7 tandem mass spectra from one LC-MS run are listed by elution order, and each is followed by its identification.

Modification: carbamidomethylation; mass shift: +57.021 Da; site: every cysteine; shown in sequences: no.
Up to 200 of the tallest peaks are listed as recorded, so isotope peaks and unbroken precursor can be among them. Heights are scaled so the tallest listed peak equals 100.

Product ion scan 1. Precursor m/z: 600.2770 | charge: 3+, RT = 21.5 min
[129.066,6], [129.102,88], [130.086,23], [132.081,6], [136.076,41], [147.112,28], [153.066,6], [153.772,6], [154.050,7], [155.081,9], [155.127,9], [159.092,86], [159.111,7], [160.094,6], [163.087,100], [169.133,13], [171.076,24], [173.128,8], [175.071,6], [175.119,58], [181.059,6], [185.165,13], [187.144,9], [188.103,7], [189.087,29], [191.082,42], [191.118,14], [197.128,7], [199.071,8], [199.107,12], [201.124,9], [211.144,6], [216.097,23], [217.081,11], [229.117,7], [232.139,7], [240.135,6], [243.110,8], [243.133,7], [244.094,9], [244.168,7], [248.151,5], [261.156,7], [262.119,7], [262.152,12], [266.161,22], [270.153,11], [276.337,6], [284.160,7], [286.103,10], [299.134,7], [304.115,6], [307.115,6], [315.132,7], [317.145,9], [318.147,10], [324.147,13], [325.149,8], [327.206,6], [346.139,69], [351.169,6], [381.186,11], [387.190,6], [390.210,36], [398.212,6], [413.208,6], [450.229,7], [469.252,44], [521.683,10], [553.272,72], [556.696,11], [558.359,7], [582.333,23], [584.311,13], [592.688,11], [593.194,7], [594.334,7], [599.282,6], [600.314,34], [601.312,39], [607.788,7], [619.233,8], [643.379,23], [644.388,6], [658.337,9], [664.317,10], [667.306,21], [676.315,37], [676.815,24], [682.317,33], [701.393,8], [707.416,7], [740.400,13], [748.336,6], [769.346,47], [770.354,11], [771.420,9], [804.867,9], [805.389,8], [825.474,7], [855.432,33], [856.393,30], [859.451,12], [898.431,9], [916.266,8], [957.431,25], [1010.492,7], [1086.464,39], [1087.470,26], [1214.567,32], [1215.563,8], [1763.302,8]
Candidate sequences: {"[Carbamyl]-FAWHKETSSEYQSR": "very high, 99%"}
Chemical formula: C79H111N23O26
Bonds covered: 13 of 13
Assignments: immonium Y (136.08), immonium W (159.09), immonium W iso1 (160.09), a1 (163.09), int TS-H2O (171.08), int SS (175.07), y1 (175.12), int QS-CO (188.10), int TS (189.09), b1 (191.08), int SE-H2O (199.07), int QS (216.10), int SE (217.08), b2 (262.12), y2 (262.15), int HK (266.16), int SSE-H2O (286.10), int SSE (304.12), int WH (324.15), y3 (390.21), y4 (553.27), y10(2+) (607.79), y5-H2O (664.32), y11-H2O(2+) (667.31), y11(2+) (676.32), y11(2+) iso1 (676.82), y5 (682.32), y6 (769.35), y6 iso1 (770.35), y13(2+) (804.87), y7 (856.39), y8 (957.43), y9 (1086.46), y9 iso1 (1087.47), y10 (1214.57), y10 iso1 (1215.56)

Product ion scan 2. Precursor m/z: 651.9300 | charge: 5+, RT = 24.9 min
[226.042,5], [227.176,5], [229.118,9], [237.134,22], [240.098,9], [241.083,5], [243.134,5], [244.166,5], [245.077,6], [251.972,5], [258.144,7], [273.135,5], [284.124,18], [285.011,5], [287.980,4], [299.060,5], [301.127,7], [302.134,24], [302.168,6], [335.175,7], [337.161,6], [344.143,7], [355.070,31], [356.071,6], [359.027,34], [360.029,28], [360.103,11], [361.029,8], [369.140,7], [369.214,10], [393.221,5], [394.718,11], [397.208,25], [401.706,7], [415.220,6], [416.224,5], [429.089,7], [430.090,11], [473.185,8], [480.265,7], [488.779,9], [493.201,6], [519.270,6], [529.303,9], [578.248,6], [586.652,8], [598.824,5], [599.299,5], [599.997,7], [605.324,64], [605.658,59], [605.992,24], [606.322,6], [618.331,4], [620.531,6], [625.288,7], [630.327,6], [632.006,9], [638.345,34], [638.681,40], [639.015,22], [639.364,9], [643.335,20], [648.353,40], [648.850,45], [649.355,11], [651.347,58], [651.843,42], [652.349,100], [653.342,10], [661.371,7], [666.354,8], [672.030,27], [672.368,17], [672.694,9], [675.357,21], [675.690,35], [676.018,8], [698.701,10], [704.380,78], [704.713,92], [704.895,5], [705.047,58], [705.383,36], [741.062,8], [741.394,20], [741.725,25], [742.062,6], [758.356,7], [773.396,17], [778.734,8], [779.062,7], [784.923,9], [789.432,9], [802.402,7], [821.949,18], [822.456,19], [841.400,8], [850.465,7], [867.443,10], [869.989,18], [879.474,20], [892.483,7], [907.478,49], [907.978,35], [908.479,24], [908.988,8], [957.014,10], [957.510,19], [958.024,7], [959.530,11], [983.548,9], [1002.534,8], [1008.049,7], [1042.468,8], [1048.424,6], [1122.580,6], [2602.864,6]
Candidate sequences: {"ETAILDDEEQPTVGGGPHLGVYPGHRPGLSR selected as M+1": "high, 90%"}
Chemical formula: C141H220N42O47
Bonds covered: 14 of 30
Assignments: int IL (227.18), int LD (229.12), int DE (245.08), int TVG (258.14), b3-H2O (284.12), b3 (302.13), int LDD (344.14), int DDE (360.10), b4-H2O (397.21), b4 (415.22), int LDDE (473.19), y9-NH3(2+) (480.27), y9(2+) (488.78), y5 (529.30), y18(3+) (605.32), y18(3+) iso1 (605.66), y18(3+) iso2 (605.99), y18(3+) iso3 (606.32), y19(3+) (638.35), y19(3+) iso1 (638.68), y19(3+) iso2 (639.02), b6 (643.34), y12(2+) (648.35), y12(2+) iso1 (648.85), y12(2+) iso2 (649.36), y20(3+) (672.03), y20(3+) iso1 (672.37), y21(3+) (704.38), y21(3+) iso1 (704.71), y13(2+) (704.90), y21(3+) iso2 (705.05), y21(3+) iso3 (705.38), b7 (758.36), y15(2+) (821.95), y15(2+) iso1 (822.46), y16(2+) (850.47), y18(2+) (907.48), y18(2+) iso1 (907.98), y18(2+) iso2 (908.48), y18(2+) iso3 (908.99), y19(2+) (957.01), y19(2+) iso1 (957.51), y10-NH3 (1122.58)

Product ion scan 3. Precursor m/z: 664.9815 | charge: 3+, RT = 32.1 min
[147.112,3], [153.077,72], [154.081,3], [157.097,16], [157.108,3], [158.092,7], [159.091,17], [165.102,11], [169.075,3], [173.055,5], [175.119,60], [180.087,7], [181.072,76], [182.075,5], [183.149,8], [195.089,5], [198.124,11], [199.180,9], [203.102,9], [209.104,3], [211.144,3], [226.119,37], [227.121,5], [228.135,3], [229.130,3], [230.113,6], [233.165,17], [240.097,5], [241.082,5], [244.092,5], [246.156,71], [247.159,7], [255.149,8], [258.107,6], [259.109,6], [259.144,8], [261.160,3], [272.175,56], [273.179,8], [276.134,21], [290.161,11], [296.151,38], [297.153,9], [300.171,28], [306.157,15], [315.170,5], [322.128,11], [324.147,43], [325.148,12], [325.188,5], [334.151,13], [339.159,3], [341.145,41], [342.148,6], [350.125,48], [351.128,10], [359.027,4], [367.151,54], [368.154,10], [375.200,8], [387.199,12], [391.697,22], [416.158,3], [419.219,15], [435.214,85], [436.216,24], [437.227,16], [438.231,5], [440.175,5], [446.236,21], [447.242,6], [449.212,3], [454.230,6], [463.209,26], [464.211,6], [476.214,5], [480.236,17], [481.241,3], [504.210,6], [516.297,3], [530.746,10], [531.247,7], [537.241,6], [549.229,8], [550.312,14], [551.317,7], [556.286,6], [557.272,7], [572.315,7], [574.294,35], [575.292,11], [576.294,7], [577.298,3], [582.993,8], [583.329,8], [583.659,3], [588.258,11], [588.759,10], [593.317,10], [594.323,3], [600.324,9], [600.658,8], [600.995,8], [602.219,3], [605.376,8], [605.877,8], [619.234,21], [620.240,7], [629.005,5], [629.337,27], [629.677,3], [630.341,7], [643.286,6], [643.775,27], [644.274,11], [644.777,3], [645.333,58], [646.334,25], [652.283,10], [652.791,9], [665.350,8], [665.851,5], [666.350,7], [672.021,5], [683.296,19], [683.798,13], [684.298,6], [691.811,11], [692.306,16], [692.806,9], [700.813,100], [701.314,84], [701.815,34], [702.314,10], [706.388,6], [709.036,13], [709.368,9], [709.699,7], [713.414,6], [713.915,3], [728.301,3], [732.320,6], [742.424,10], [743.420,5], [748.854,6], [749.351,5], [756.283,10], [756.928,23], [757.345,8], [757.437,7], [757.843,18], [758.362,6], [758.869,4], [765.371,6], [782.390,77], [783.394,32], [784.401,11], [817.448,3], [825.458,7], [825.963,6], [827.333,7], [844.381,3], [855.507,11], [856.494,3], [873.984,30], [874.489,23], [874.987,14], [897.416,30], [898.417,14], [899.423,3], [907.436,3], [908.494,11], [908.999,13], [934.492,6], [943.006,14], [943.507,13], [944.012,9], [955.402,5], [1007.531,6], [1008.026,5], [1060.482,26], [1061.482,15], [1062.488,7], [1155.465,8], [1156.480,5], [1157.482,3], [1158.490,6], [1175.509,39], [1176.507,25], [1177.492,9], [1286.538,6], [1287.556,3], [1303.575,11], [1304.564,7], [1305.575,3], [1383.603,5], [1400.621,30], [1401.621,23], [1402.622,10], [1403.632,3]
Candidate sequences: {"[Carbamyl]-HWILPQDYDHAQAEAR": "very high, 99%"}
Chemical formula: C88H125N27O27
Bonds covered: 15 of 15
Assignments: a1 (153.08), a1 iso1 (154.08), y1-H2O (157.11), y1-NH3 (158.09), immonium W (159.09), y1 (175.12), b1 (181.07), b1 iso1 (182.08), int LP-CO (183.15), int PQ-CO (198.12), int HA (209.10), int LP (211.14), int PQ (226.12), int PQ iso1 (227.12), y2-NH3 (229.13), int QD (244.09), y2 (246.16), y2 iso1 (247.16), int WI-CO (272.18), int WI-CO iso1 (273.18), int WI (300.17), a2 (339.16), int PQD (341.15), int PQD iso1 (342.15), b2 (367.15), b2 iso1 (368.15), y3 (375.20), y7(2+) (391.70), int YDH (416.16), y4 (446.24), y4 iso1 (447.24), y8(2+) (449.21), int LPQD (454.23), b3 (480.24), b3 iso1 (481.24), int PQDY (504.21), y9(2+) (530.75), y9(2+) iso1 (531.25), y5-H2O (556.29), y5-NH3 (557.27), y5 (574.29), y5 iso1 (575.29), y5 iso2 (576.29), y5 iso3 (577.30), y10(2+) (588.26), y10(2+) iso1 (588.76), b4 (593.32), b4 iso1 (594.32), int PQDYD (619.23), int PQDYD iso1 (620.24), y11-H2O(2+) (643.29), y11-NH3(2+) (643.78), y11-NH3(2+) iso1 (644.27), y11-NH3(2+) iso2 (644.78), y6 (645.33), y6 iso1 (646.33), y11(2+) (652.28), y12-H2O(2+) (691.81), y12-NH3(2+) (692.31), y12-NH3(2+) iso1 (692.81), y12(2+) (700.81), y12(2+) iso1 (701.31), y12(2+) iso2 (701.82), y12(2+) iso3 (702.31), y7-NH3 (765.37), y7 (782.39), y7 iso1 (783.39), y7 iso2 (784.40), y8 (897.42), y8 iso1 (898.42), y8 iso2 (899.42), y9 (1060.48), y9 iso1 (1061.48), y9 iso2 (1062.49), y10-NH3 (1158.49), y10 (1175.51), y10 iso1 (1176.51), y11-NH3 (1286.54), y11 (1303.58), y12-NH3 (1383.60), y12 (1400.62), y12 iso1 (1401.62), y12 iso2 (1402.62), y12 iso3 (1403.63)

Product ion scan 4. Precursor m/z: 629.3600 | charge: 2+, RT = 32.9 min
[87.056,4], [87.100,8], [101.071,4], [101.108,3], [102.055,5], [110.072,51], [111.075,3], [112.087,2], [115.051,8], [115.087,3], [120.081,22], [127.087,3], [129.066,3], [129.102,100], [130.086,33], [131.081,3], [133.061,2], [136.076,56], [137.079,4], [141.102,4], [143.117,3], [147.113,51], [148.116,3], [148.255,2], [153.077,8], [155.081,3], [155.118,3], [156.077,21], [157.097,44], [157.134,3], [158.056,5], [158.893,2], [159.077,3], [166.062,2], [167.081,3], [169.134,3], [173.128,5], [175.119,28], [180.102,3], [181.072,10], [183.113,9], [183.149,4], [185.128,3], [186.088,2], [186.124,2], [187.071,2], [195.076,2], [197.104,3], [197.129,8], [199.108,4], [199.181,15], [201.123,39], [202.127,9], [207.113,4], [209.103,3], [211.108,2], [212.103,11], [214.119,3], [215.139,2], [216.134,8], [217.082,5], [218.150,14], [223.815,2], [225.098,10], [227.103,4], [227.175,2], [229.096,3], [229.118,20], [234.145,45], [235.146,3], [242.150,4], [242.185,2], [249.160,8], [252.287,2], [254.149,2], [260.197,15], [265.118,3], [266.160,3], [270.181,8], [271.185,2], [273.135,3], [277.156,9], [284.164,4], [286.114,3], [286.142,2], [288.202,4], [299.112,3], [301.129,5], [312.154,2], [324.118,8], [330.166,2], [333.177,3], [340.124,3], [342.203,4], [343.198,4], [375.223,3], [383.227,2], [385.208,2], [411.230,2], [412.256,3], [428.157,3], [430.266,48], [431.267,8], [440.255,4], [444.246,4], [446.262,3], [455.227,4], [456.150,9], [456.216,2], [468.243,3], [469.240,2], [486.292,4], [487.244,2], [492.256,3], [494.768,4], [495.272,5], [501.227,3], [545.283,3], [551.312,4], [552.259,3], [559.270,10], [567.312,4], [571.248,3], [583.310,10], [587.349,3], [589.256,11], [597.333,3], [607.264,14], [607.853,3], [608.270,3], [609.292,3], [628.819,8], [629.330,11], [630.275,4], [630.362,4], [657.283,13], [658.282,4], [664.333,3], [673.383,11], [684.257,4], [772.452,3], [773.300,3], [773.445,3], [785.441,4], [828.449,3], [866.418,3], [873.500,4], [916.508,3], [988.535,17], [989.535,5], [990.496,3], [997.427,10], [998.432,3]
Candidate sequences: {"[Carbamyl]-LIDTVKDPVSK": "high, 90%"}
Chemical formula: C55H96N14O19
Bonds covered: 8 of 10
Assignments: immonium K (101.11), a1 (129.10), y1-NH3 (130.09), y1 (147.11), y1 iso1 (148.12), b1 (157.10), y2-H2O (216.13), y2 (234.15), y2 iso1 (235.15), a2 (242.19), b2 (270.18), b2 iso1 (271.19), int DPV (312.15), int IDT (330.17), int VKD (343.20), b3 (385.21), y4-H2O (412.26), y4 (430.27), y4 iso1 (431.27), int DTVK (444.25), b4-H2O (468.24), y9(2+) (494.77), y10(2+) (551.31), b5-H2O (567.31), y6 (673.38), y7 (772.45), b7 (828.45), y8 (873.50), y9 (988.54), y9 iso1 (989.54)

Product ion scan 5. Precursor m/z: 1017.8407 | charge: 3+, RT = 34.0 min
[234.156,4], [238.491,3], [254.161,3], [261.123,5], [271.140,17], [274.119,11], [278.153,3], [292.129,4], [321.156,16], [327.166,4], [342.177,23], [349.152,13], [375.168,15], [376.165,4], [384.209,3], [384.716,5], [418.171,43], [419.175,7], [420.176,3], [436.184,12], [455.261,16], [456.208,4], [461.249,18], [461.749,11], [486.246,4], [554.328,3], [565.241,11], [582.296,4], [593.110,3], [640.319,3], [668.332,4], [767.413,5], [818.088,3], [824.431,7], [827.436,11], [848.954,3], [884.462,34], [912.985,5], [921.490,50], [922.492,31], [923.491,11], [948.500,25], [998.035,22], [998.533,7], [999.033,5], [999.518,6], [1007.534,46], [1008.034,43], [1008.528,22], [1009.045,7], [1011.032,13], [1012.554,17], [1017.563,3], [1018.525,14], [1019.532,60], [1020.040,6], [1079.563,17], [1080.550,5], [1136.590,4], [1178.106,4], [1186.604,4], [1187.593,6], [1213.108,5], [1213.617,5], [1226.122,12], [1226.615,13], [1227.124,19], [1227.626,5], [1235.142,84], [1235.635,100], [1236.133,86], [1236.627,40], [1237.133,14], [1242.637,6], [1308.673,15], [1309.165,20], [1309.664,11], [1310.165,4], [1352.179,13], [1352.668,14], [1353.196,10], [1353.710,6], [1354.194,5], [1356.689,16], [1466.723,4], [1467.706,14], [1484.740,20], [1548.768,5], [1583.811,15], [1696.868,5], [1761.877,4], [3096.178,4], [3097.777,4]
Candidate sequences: {"[Carbamyl]-TGFSFPTQEPRPQTQNLGTPGPALSHSR": "high, 90%"}
Chemical formula: C132H203N41O43
Bonds covered: 10 of 27
Assignments: int PR (254.16), int GFS-H2O (274.12), int GFS (292.13), a3 (321.16), y6-NH3(2+) (327.17), b3 (349.15), y7(2+) (384.21), b4-H2O (418.17), b4-H2O iso1 (419.18), b4-H2O iso2 (420.18), b4 (436.18), int PTQE (456.21), y9(2+) (461.25), y9(2+) iso1 (461.75), y4 (486.25), b5-H2O (565.24), y5-NH3 (582.30), y7 (767.41), y8 (824.43), y9 (921.49), y9 iso1 (922.49), y9 iso2 (923.49), y19(2+) (1007.53), y19(2+) iso1 (1008.03), y19(2+) iso2 (1008.53), y11 (1079.56), y22-NH3(2+) (1178.11), y22(2+) (1186.60), y23-H2O(2+) (1226.12), y23-H2O(2+) iso1 (1226.62), y23-H2O(2+) iso2 (1227.12), y23-H2O(2+) iso3 (1227.63), y23(2+) (1235.14), y23(2+) iso1 (1235.64), y23(2+) iso2 (1236.13), y23(2+) iso3 (1236.63), y24(2+) (1308.67), y24(2+) iso1 (1309.17), y24(2+) iso2 (1309.66), y24(2+) iso3 (1310.17), y25(2+) (1352.18)

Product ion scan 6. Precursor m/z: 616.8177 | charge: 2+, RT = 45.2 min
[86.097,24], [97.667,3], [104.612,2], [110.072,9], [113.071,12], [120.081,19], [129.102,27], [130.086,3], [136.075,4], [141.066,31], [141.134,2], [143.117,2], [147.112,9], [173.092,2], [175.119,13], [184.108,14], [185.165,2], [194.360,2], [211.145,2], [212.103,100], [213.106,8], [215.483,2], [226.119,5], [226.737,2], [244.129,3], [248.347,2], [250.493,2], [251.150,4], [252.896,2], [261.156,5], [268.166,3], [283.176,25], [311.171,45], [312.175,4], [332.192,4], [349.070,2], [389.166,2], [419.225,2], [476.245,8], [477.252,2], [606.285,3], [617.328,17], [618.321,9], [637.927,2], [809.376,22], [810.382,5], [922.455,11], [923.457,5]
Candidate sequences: {"[Carbamyl]-PAVLGFEGSANK": "very high, 99%"}
Chemical formula: C54H85N15O18
Bonds covered: 9 of 11
Assignments: immonium L/I (86.10), a1 (113.07), immonium F (120.08), y1-H2O (129.10), y1-NH3 (130.09), b1 (141.07), y1 (147.11), a2 (184.11), b2 (212.10), b2 iso1 (213.11), y2-NH3 (244.13), y2 (261.16), a3 (283.18), b3 (311.17), b3 iso1 (312.18), y3 (332.19), y4 (419.23), y5 (476.25), y5 iso1 (477.25), y8 (809.38), y8 iso1 (810.38), y9 (922.46), y9 iso1 (923.46)

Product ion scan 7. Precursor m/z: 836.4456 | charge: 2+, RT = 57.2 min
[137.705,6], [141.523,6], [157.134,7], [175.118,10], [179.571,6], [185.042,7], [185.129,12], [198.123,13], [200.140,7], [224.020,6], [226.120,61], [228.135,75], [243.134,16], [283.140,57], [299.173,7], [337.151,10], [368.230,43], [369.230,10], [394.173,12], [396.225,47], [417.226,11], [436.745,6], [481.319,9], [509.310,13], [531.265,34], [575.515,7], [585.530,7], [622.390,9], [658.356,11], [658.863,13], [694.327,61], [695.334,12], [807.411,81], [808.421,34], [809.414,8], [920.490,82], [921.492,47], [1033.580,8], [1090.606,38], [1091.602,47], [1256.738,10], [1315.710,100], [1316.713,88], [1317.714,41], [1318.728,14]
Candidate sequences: {"[Carbamyl]-ALEPQGLLLYNGNAR": "very high, 99%"}
Chemical formula: C73H118N22O23
Bonds covered: 10 of 14
Assignments: y1 (175.12), int PQ-CO (198.12), a2 (200.14), int PQ (226.12), b2 (228.14), int LE (243.13), int PQG (283.14), int QGL (299.17), int PQGL (396.23), y4 (417.23), int PQGLL (509.31), y5 (531.27), int PQGLLL (622.39), y12(2+) (658.36), y12(2+) iso1 (658.86), y6 (694.33), y6 iso1 (695.33), y7 (807.41), y8 (920.49), y8 iso1 (921.49), y9 (1033.58), y10 (1090.61), y10 iso1 (1091.60), y12 (1315.71), y12 iso1 (1316.71), y12 iso2 (1317.71), y12 iso3 (1318.73)

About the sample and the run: The biological source of the sample is Homo sapiens. Conditions of this sample: material: lung tissue; clinical group: adjacent non-tumor lung; method: label-free LC-MS/MS, Q Exactive, basic reversed-phase fractionation; fraction: bRPLC fraction 02. Protease used: trypsin. Fragmentation type: HCD.